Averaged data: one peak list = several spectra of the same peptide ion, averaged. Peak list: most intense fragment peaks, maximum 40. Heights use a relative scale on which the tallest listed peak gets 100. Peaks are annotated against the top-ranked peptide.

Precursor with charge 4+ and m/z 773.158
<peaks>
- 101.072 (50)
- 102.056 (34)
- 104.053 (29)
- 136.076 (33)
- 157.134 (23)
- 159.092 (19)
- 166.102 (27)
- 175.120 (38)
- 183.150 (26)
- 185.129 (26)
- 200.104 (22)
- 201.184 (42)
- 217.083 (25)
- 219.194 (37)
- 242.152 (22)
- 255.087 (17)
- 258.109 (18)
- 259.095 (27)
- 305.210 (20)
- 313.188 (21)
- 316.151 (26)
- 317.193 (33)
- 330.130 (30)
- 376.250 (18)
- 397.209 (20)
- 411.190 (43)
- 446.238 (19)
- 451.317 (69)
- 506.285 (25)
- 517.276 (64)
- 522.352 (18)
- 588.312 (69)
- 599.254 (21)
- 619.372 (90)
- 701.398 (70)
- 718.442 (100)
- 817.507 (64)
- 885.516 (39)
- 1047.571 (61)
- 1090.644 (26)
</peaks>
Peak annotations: 175.120 -> y1 | 317.193 -> y3 | 446.238 -> y4 | 517.276 -> y5 | 588.312 -> y6 | 701.398 -> y7 | 885.516 -> y9 | 506.285 -> b3 | 619.372 -> b4 | 718.442 -> b5 | 817.507 -> b6 | 1047.571 -> b8 | 157.134 -> internal IA-CO | 185.129 -> internal IA | 200.104 -> internal AQ | 217.083 -> internal SE | 242.152 -> internal QL | 258.109 -> internal EQ | 313.188 -> internal IAQ | 330.130 -> internal VN[Deamidated]D | 101.072 -> Q immonium | 102.056 -> E immonium | 104.053 -> M immonium | 305.210 -> tag ion
Best match: [iTRAQ8plex]-SGGLVVN[Deamidated]DIAQLAGMSEQEIALAAEAAR
Probability correct: 90%
Mods: an iTRAQ 8-plex tag on the N-terminus and deamidation on N7
Chemical formula: C124[13C]7H221N36[15N]O46S
Theoretical neutral mass: 3088.6017 Da
Matched intensity: 68%
Bond coverage: 12 of 27
Protein match: Dipeptidyl carboxypeptidase (dcp, P24171)
Taxon: Escherichia coli

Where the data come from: The sample derives from Escherichia coli. Ions fragmented via HCD.